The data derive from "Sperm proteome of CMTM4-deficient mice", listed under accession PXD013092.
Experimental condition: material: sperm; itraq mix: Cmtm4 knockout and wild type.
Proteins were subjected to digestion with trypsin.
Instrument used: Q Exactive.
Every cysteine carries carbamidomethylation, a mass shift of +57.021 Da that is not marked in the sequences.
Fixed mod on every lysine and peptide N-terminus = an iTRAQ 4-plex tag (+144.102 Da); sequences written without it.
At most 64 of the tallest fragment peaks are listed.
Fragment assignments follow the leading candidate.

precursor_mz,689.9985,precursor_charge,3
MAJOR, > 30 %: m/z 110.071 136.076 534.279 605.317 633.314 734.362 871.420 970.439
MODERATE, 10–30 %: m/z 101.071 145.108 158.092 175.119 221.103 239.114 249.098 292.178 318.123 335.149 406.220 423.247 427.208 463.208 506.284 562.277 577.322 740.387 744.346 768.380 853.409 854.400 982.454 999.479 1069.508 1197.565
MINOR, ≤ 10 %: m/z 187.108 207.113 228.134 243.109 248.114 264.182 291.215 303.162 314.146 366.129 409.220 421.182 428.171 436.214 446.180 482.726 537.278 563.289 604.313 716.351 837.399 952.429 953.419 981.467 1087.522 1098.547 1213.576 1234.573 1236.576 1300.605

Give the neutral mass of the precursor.
2066.974 Da, found by subtracting 1.00728 from the m/z and multiplying the difference by 3.

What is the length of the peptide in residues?
17 residues in total.

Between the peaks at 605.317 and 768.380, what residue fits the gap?
The interval measures 163.063 and matches tyrosine (Y), residue mass 163.063.

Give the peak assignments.
| m/z | ion |
|---|---|
| 175.12 | y1 |
| 335.15 | y2 |
| 463.21 | y3 |
| 562.28 | y4 |
| 633.31 | y5 |
| 734.36 | y6 |
| 871.42 | y7 |
| 436.21 | y7^2 |
| 999.48 | y8 |
| 1098.55 | y9 |
| 1213.58 | y10 |
| 1300.61 | y11 |
| 292.18 | b1 |
| 406.22 | b3 |
| 534.28 | b4 |
| 605.32 | b5 |
| 768.38 | b6 |
| 970.44 | b8 |
| 1069.51 | b9 |
| 1197.57 | b10 |
| 158.09 | y1-17 |
| 318.12 | y2-17 |
| 446.18 | y3-17 |
| 716.35 | y6-18 |
| 853.41 | y7-18 |
| 854.40 | y7-17 |
| 427.21 | y7-18^2 |
| 981.47 | y8-18 |
| 982.45 | y8-17 |
| 837.40 | b7-18 |
| 952.43 | b8-18 |
| 953.42 | b8-17 |
| 264.18 | a1 |
| 506.28 | a4 |
| 577.32 | a5 |
| 740.39 | a6 |
| 221.10 | HT-18 internal |
| 228.13 | VQ internal |
| 239.11 | HT internal |
| 243.11 | GGQ internal |
| 314.15 | GGQA internal |
| 366.13 | YSD internal |
| 409.22 | HTAV internal |
| 101.07 | imm(Q) |
| 110.07 | imm(H) |
| 136.08 | imm(Y) |
| 145.11 | intact tag |

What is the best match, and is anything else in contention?
FGGQAYSDVQHTAVQCR
Match confidence: 99%

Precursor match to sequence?
Using the theoretical m/z of 689.9977, one obtains an error of +1.1 ppm.

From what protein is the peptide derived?
TM2 domain-containing protein 2 (Tm2d2, Q8R0I4), residues 105 to 121.